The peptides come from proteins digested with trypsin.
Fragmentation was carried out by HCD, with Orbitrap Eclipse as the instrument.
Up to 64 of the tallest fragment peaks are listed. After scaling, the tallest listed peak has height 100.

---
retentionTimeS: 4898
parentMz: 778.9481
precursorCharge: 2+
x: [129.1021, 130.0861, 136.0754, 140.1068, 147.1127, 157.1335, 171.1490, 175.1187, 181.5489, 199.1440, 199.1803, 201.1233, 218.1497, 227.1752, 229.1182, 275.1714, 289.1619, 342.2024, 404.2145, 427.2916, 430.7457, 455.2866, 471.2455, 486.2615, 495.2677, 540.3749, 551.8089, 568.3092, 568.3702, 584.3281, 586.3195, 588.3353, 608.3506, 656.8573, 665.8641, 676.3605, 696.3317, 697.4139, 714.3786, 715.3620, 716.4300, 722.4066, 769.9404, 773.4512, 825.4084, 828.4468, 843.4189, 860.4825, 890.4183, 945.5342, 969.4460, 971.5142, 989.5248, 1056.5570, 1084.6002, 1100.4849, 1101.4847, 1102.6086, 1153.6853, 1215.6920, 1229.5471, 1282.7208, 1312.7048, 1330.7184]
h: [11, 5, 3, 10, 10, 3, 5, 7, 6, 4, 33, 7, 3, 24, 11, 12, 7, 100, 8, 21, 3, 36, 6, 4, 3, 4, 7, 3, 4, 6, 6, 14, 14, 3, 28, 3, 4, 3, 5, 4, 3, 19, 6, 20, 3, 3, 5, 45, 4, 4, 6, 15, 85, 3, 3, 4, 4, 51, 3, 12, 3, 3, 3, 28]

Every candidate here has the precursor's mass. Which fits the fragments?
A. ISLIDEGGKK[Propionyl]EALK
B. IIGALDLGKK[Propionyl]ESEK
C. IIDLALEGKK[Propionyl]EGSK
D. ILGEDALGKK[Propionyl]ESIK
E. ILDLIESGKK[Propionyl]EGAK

E fits best. b and y ion matches: 4 for A, 6 for B, 11 for C, 5 for D and 25 for E.

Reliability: 90%
What each peak is:
- y1, 147.11
- y2, 218.15
- y3, 275.17
- y4, 404.21
- y5, 588.34
- y6, 716.43
- y7, 773.45
- y8, 860.48
- y8++, 430.75
- y9, 989.52
- y9++, 495.27
- y10, 1102.61
- y10++, 551.81
- y11, 1215.69
- y11++, 608.35
- y12, 1330.72
- y12++, 665.86
- y13++, 722.41
- b2, 227.18
- b3, 342.20
- b4, 455.29
- b5, 568.37
- b6, 697.41
- b10, 1153.69
- b11, 1282.72
- y1-H2O, 129.10
- y1-NH3, 130.09
- y2-NH3, 201.12
- y9-H2O, 971.51
- y9-H2O++, 486.26
- y10-H2O, 1084.60
- y12-H2O, 1312.70
- y12-H2O++, 656.86
- a2, 199.18
- a4, 427.29
- a5, 540.37
- parent-H2O++, 769.94
- int LD, 229.12
- int DLIE, 471.25